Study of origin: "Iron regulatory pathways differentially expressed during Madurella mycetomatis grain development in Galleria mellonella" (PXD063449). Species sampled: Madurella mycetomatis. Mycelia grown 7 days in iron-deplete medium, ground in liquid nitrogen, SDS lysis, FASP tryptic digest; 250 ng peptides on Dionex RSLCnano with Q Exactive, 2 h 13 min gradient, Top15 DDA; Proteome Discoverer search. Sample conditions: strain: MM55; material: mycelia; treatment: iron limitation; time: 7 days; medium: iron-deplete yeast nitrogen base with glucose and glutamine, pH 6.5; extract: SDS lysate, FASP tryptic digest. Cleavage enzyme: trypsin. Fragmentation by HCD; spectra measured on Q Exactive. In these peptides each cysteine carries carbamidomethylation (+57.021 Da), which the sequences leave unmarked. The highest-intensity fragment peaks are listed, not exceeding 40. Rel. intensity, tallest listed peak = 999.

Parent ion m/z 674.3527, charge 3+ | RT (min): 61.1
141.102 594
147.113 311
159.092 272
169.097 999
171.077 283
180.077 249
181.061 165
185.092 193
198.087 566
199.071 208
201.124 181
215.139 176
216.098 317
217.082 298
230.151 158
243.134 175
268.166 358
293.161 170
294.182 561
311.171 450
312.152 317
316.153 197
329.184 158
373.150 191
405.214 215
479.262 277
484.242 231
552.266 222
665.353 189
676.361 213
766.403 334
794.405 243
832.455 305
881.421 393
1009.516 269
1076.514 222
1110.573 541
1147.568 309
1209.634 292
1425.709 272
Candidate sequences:
* QSLPAVSEVTKDTLEEFK: secure, 99%
Chemical formula: C89H145N21O32
Monoisotopic mass: 2020.0365 Da
Share of listed intensity explained: 79%
Bonds covered: 12 of 17
Peak annotations: 141.10 = PA-28 internal; 147.11 = y1; 169.10 = PA internal; 198.09 = b2-18; 199.07 = b2-17; 201.12 = SL internal; 215.14 = TL internal; 216.10 = b2; 217.08 = SE internal; 230.15 = TK internal; 243.13 = LE internal; 268.17 = PAV internal; 294.18 = y2; 311.17 = b3-18; 312.15 = b3-17; 316.15 = VSE internal; 329.18 = b3; 405.21 = y3-18; 479.26 = b5-18; 484.24 = PAVSE internal; 552.27 = y4; 665.35 = y5; 766.40 = y6; 794.41 = b8-18; 881.42 = y7; 1009.52 = y8; 1110.57 = y9; 1209.63 = y10; 1425.71 = y12